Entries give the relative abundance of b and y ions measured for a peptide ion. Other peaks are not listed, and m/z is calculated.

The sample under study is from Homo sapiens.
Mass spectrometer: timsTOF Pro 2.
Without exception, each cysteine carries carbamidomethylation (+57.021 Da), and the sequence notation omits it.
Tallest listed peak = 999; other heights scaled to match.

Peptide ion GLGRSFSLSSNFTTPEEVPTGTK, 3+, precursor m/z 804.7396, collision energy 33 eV
409.730 220 b8++
453.246 526 b9++
479.248 999 y9++
496.762 443 b10++
503.282 783 y5
529.772 477 y10++
553.783 250 b11++
602.351 178 y6
627.317 534 b12++
653.830 318 y12++
677.841 310 b13++
705.368 155 b7
710.851 340 y13++
728.365 382 b14++
731.393 325 y7
818.452 72 b8
860.436 375 y8
905.934 356 b17++
957.489 420 y9
992.516 246 b10
1058.536 776 y10
1133.553 371 b22++
1159.584 235 y11
1253.627 333 b12
1306.652 170 y12
1354.675 76 b13
1420.695 220 y13
1455.723 42 b14
1594.760 291 y15

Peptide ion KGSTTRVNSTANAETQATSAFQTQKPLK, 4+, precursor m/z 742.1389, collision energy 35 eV
357.250 404 y3
466.251 797 b9++
485.345 482 y4
516.775 482 b10++
530.811 733 y9++
552.294 605 b11++
574.327 615 y10++
609.315 492 b12++
613.403 423 y5
631.352 837 b6
644.834 487 b13++
660.370 699 y12++
709.355 526 b14++
714.451 443 y6
724.399 669 y13++
759.879 128 b15++
774.923 354 y14++
842.509 350 y7
859.427 605 b17++
909.951 364 b18++
931.496 44 b9
931.984 477 y17++
953.467 615 b19++
967.503 344 y18++
988.985 359 b20++
989.578 320 y8
1018.026 463 y19++
1032.543 143 b10
1060.615 241 y9
1061.542 305 y20++
1126.549 758 b22++
1147.647 369 y10
1177.073 379 b23++
1241.102 999 b24++
1248.695 320 y11
1447.790 221 y13

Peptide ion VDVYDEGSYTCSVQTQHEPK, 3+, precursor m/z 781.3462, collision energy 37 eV
244.166 682 y2
510.267 339 y4
657.809 999 y11++
739.373 115 y6
782.857 393 y13++
811.367 737 y14++
875.889 300 y15++
933.402 890 y16++
1014.934 546 y17++
1053.532 333 y9
1064.468 524 y18++
1213.563 655 y10

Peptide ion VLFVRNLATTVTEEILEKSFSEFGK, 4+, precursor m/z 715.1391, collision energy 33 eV
558.332 999 b10++
615.398 366 b5
642.845 763 y11++
729.441 617 b6
771.888 492 y13++
822.412 763 y14++
842.525 392 b7
871.946 330 y15++
913.562 555 b8
922.470 565 y16++
929.473 330 y8
965.038 47 b17++
972.994 628 y17++
1014.609 345 b9
1058.515 152 y9
1413.726 209 y12

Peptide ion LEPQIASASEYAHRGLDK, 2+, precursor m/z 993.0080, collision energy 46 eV
340.187 999 b3
725.405 918 y6
739.398 470 b7
796.442 771 y7
810.436 838 b8
959.506 573 y8
1088.548 426 y9
1175.580 448 y10
1333.650 397 y12
1404.687 411 y13

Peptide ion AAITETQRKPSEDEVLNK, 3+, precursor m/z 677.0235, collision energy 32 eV
357.213 856 b4
500.283 652 b9++
515.756 999 y9++
656.846 578 b12++
717.378 360 y6
721.884 849 y12++
772.407 557 y13++
836.929 625 y14++
884.957 802 b16++
887.453 612 y15++
943.995 652 y16++
1030.505 550 y9
1096.611 211 b10
1158.600 374 y10

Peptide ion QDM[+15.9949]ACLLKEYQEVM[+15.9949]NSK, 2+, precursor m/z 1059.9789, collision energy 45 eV
234.145 999 y2
594.292 723 y5
622.196 776 b5
723.334 425 y6
735.280 542 b6
848.364 96 b7
1014.456 319 y8
1384.678 96 y11
1396.624 595 b11
1497.762 223 y12

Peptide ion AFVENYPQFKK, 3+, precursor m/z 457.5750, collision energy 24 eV
219.113 999 b2
275.208 812 y2
422.276 410 y3
462.751 726 y7++
527.272 604 y8++
576.806 927 y9++
647.388 769 y5
924.494 338 y7
1053.536 481 y8